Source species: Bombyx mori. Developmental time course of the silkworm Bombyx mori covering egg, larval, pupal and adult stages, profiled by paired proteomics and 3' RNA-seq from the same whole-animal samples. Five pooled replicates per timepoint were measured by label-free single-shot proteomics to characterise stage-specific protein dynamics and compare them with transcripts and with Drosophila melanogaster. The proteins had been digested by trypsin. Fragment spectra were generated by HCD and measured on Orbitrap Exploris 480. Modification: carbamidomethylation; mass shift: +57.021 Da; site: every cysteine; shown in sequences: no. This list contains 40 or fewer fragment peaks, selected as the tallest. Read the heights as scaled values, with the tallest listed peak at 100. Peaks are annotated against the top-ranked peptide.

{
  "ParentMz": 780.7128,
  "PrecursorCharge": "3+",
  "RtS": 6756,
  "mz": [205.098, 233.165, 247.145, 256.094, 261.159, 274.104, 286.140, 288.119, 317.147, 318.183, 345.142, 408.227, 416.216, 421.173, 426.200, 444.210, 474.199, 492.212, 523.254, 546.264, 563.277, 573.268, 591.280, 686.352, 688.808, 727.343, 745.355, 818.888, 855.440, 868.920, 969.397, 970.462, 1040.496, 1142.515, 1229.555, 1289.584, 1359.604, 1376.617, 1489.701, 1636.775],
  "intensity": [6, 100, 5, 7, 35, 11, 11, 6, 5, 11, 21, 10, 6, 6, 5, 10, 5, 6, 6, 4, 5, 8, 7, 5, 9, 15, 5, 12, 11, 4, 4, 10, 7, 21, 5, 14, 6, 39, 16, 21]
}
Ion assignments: 205.098 = internal-FG, 233.165 = a2, 247.145 = internal-VF, 256.094 = internal-GTD-H2O, 261.159 = b2, 274.104 = internal-GTD, 286.140 = internal-DAV, 288.119 = internal-TDA, 318.183 = b3, 345.142 = internal-GTDA, 408.227 = y3, 421.173 = internal-FGTD, 523.254 = y4, 686.352 = b7-H2O, 688.808 = y12++, 727.343 = y6, 745.355 = y13++, 818.888 = y14++, 855.440 = y7, 970.462 = y8, 1040.496 = b19++, 1142.515 = y10, 1289.584 = y11, 1376.617 = y12, 1489.701 = y13, 1636.775 = y14
Peptide: LFGTDAVFLSFGDDKGFDFNK
Confidence: confident
Could also be: none
PTMs: none | Elemental formula: C110H154N24O33 | Error: +2.4 ppm | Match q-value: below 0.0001 | Neutral mass: 2339.117 Da